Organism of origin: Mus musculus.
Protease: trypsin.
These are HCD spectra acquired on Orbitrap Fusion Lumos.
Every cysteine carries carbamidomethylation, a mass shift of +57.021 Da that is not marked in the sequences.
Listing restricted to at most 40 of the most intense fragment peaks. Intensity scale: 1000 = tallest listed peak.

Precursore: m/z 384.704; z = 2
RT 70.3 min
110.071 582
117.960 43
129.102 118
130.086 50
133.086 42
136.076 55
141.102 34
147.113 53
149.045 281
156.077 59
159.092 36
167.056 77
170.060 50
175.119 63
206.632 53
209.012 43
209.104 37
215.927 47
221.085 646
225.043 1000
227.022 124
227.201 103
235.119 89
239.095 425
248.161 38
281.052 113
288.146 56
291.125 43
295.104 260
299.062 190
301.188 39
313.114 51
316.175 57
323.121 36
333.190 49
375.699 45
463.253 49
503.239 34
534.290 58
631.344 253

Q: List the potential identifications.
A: HPATNTK
Estimated probability: 0.98
Alternatives: -

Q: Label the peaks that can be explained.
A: 110.071 is immonium H, 631.344 is y6+, 129.102 is y1-H2O+, 235.119 is b2+, 534.290 is y5+, 316.175 is y6++, 288.146 is b3-H2O+, 147.113 is y1+, 130.086 is y1-NH3+, 463.253 is y4+, 375.699 is precursor-H2O++, 248.161 is y2+, 503.239 is b5-H2O+

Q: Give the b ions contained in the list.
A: b2.

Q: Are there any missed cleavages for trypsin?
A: No.

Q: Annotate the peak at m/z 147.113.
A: The peak at m/z 147.113 belongs to y1+, i.e. the last residue (K), charge 1+.